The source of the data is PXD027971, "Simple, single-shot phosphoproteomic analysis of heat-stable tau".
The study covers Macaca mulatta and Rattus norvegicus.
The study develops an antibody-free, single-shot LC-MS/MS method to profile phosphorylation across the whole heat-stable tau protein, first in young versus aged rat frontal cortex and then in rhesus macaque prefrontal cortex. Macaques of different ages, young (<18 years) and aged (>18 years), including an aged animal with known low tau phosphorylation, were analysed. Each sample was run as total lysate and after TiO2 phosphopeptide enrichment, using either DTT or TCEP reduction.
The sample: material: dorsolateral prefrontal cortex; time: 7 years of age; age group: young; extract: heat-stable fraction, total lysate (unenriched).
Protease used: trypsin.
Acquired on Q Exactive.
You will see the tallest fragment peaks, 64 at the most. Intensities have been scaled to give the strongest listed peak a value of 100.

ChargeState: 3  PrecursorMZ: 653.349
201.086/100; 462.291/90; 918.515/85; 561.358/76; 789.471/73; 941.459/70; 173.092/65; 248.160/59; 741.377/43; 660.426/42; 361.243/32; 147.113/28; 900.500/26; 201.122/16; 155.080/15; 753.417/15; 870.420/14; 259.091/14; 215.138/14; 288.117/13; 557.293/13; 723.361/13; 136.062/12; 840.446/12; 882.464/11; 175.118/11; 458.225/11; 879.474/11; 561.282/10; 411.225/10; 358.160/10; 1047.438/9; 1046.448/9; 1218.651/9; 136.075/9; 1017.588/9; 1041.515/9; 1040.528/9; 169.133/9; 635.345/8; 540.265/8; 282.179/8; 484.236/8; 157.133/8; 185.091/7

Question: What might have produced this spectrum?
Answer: {"AESPVKEEAVEEVVTITK": "99%"}

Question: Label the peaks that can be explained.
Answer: 147.113 [y(1) +K]; 248.160 [y(2) +T]; 361.243 [y(3) +I]; 462.291 [y(4) +T]; 561.358 [y(5) +V]; 660.426 [y(6) +V]; 789.471 [y(7) +E]; 918.515 [y(8) +E]; 1017.588 [y(9) +V]; 879.474 [y(16)^2]; 201.086 [b(2) +AE]; 288.117 [b(3) +S]; 484.236 [b(5) +PV]; 741.377 [b(7) +KE]; 870.420 [b(8) +E]; 941.459 [b(9) +A]; 1040.528 [b(10) +V]; 900.500 [y(8)-H2O]; 723.361 [b(7)-H2O]; 173.092 [a(2)]; 185.091 [SP internal]; 201.122 [VT internal]; 215.138 [TI internal]; 259.091 [EE internal]; 358.160 [VEE internal]; 458.225 [KEEA internal]